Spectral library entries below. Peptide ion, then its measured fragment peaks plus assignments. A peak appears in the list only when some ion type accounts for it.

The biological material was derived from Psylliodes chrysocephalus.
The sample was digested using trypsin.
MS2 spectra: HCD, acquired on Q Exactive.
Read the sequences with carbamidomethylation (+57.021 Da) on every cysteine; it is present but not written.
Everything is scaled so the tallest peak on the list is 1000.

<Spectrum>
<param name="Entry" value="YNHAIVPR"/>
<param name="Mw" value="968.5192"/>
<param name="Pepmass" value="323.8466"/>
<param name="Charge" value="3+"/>
<mzs>70.066 72.081 86.097 110.072 136.076 136.589 175.119 209.103 252.109 255.144 272.171 346.711 371.239 395.222 403.735 415.171 469.181 484.327 486.210 555.361 599.288</mzs>
<intensities>180 549 460 218 1000 91 354 53 289 136 985 144 266 188 276 170 45 192 166 293 118</intensities>
<annotation>"immonium P" "immonium V" "immonium L/I" "immonium H" "immonium Y" "y2++" "y1+" "internal HA" "internal NH" "y2-NH3+" "y2+" "y6++" "y3+" "y7-NH3++" "y7++" "b3+" "b4-NH3+" "y4+" "b4+" "y5+" "b5+"</annotation>
</Spectrum>
Confidence: 99%

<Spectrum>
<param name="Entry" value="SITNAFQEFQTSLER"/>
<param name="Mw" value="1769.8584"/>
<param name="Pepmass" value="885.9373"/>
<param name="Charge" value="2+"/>
<mzs>173.128 175.119 201.123 216.098 276.135 284.160 287.136 302.171 304.162 398.205 416.212 417.244 434.203 469.242 470.227 487.251 504.279 605.325 733.385 880.453 1009.495 1120.528 1137.553 1284.622 1355.659 1469.705 1570.756</mzs>
<intensities>686 255 419 399 83 87 432 162 163 132 81 107 88 205 191 424 258 392 312 626 692 182 916 1000 362 233 180</intensities>
<annotation>"a2+" "y1+" "b2+" "internal TN" "internal FQ" "b3-H2O+" "y2-NH3+" "b3+" "y2+" "b4-H2O+" "b4+" "y3+" "internal TNAF" "b5-H2O+" "b5-NH3+" "b5+" "y4+" "y5+" "y6+" "y7+" "y8+" "y9-NH3+" "y9+" "y10+" "y11+" "y12+" "y13+"</annotation>
</Spectrum>
Confidence: 99%